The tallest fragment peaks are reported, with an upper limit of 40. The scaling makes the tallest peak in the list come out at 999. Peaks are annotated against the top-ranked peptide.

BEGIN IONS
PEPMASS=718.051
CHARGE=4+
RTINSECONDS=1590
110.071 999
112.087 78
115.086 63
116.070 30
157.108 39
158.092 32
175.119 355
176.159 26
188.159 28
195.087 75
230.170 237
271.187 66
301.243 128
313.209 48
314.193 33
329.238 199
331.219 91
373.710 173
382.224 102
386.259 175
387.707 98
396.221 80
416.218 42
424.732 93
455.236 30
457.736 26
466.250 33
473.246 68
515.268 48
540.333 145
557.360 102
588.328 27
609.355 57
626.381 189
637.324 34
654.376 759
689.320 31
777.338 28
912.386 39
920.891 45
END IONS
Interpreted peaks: 175.119 (y1) | 331.219 (y2) | 329.238 (b1) | 386.259 (b2) | 540.333 (b4) | 654.376 (b5) | 396.221 (b6^2+) | 424.732 (b7^2+) | 157.108 (y1-H2O) | 158.092 (y1-NH3) | 313.209 (y2-H2O) | 314.193 (y2-NH3) | 515.268 (y4-H3PO4) | 387.707 (b6-NH3^2+) | 416.218 (b7-NH3^2+) | 466.250 (b8-H3PO4^2+) | 301.243 (a1) | 626.381 (a5) | 195.087 (internal HG) | 110.071 (Imm-H) | 112.087 (Imm-R-NH3) | 230.170 (tag ion)
Peptide: [TMT6plex]-VGPGNHGT[Phospho]EGSGGERHSDTDS[Phospho]DRR, probability 0.30; [TMT6plex]-VGPGNHGTEGSGGERHS[Phospho]DTDS[Phospho]DRR, probability 0.15; [TMT6plex]-VGPGNHGTEGSGGERHSDT[Phospho]DS[Phospho]DRR, probability 0.10; [TMT6plex]-VGPGNHGTEGS[Phospho]GGERHSDTDS[Phospho]DRR, probability 0.10
Positional isomers that this scan does not fully resolve.
Neutral mass: 2868.175 Da

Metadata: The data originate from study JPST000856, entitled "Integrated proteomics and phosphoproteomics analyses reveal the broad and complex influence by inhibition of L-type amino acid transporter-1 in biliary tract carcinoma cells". Species sampled: Homo sapiens. Conditions of this sample: strain: KKU-100; material: biliary tract cancer cells; extract: IMAC phosphopeptide enrichment. Digestion protease: trypsin. The instrument was Q Exactive.